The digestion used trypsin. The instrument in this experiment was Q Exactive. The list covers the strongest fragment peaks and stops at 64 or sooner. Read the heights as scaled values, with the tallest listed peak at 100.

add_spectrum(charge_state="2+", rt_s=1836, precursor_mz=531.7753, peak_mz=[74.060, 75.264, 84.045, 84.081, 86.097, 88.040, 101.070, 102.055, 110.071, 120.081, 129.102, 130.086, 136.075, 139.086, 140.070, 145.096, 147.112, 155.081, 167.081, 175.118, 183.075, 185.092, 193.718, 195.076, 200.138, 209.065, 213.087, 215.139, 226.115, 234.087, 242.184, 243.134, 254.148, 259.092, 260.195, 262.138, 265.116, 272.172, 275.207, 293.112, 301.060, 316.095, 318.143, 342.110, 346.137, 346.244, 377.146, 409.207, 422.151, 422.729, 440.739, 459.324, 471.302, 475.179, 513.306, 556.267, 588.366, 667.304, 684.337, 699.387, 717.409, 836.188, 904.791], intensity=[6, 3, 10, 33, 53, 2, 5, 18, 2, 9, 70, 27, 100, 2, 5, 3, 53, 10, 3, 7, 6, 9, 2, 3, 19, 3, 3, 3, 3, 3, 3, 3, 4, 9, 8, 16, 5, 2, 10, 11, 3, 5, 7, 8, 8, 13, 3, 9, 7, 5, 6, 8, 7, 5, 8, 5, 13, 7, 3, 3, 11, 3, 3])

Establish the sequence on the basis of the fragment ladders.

The uncharged mass of the precursor at m/z 531.7753 (2+) is 1061.536 Da.

We read the y series from the C-terminus, starting from water plus a proton (19.018):
y1 147.112: +128.094 = K
y2 275.207: +128.095 = K
y3 346.244: +71.037 = A
y4 459.324: +113.080 = L/I
y5 588.366: +129.042 = E
y6 717.409: +129.043 = E
Step from the last y ion to MH+: 345.13 = residues left unassigned

b series, N-terminal residue first, counted from a proton (1.007):
b 183.075: +182.068 = residues left unassigned
b 346.137: +163.062 = Y
b 475.179: +129.042 = E

These singly charged ions give only part of the sequence: (182.068 Da)YEELAKK. I and L are not distinguished.

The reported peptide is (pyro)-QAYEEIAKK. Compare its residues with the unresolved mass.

(pyro)-QA accounts for the 182.068 gap (calc. 182.069).
The peptide's calculated mass is 1061.539 Da.

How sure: very high
Peak labels: y1 (147.112), y2 (275.207), y3 (346.244), y4 (459.324), y5 (588.366), y6 (717.409), y7++ (440.739), b2 (183.075), b3 (346.137), b4 (475.179), y1-H2O (129.102), y1-NH3 (130.086), a1 (84.045), a2 (155.081), a3 (318.143), int(AK) (200.138), int(EI-CO) (215.139), int(EI) (243.134), int(EE) (259.092), int(YE-CO) (265.116), int(YE) (293.112), int(YEE) (422.151), K-NH3 immonium (84.081), L/I immonium (86.097), Q immonium (101.070), E immonium (102.055), Y immonium (136.075)